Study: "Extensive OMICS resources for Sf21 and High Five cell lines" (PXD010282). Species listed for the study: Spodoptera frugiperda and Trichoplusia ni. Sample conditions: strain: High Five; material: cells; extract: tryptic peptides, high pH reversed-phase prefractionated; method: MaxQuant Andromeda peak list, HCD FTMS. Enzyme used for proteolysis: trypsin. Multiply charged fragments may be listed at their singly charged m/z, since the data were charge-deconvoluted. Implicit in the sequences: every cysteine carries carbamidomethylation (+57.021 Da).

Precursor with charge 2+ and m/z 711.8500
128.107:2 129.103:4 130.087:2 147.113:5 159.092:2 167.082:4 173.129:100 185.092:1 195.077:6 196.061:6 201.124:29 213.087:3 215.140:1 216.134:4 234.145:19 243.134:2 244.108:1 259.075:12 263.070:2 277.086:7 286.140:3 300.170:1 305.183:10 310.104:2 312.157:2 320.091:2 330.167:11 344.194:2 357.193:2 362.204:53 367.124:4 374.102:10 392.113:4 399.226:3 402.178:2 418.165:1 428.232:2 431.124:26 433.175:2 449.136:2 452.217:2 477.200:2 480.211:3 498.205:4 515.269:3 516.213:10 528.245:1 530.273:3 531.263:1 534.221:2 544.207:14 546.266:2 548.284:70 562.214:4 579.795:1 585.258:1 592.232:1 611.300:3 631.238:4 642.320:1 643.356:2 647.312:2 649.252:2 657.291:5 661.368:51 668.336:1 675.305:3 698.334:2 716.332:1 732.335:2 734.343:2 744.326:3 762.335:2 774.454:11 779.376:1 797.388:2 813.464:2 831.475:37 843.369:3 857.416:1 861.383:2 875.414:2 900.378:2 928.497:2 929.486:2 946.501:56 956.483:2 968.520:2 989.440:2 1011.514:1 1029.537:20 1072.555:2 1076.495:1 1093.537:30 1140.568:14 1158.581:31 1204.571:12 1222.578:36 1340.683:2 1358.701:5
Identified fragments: 129.10 y1-H2O, 130.09 y1-NH3, 147.11 y1, 159.09 imm W, 173.13 a2, 201.12 b2, 215.14 internal-IE-CO, 216.13 y2-H2O, 234.15 y2, 243.13 internal-IE, 244.11 internal-WG, 259.08 internal-EM[+15.9949]-H2O, 263.07 internal-M[+15.9949]D, 277.09 internal-EM[+15.9949], 286.14 internal-DGL, 300.17 internal-LW, 305.18 y3, 312.16 b3-H2O, 320.09 internal-M[+15.9949]DG, 330.17 b3, 344.19 y4-H2O, 357.19 internal-LWG, 362.20 y4, 374.10 internal-EM[+15.9949]D-H2O, 392.11 internal-EM[+15.9949]D, 399.23 internal-DGLL, 402.18 internal-WGAS, 428.23 internal-LWGA, 433.18 internal-M[+15.9949]DGL, 449.14 internal-EM[+15.9949]DG, 477.20 b4, 530.27 y5-H2O, 548.28 y5, 592.23 b5, 631.24 b6-H2O, 643.36 y6-H2O, 649.25 b6, 661.37 y6, 668.34 y12 2+, 698.33 b7-CH4SO, 734.34 a7, 744.33 b7-H2O, 762.34 b7, 774.45 y7, 813.46 y8-H2O, 831.48 y8, 857.42 b8-H2O, 875.41 b8, 928.50 y9-H2O, 946.50 y9, 1029.54 y10-CH4SO, 1093.54 y10, 1158.58 y11-CH4SO, 1204.57 y11-H2O, 1222.58 y11
Peptide call: SIEM[+15.9949]DGLLWGASK (near certain)
Elemental formula: C62H99N15O21S
Precursor error: -0.4 ppm
Explained intensity: 81%
Bonds covered: 12 of 12
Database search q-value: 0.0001
Order not shown by the fragments: none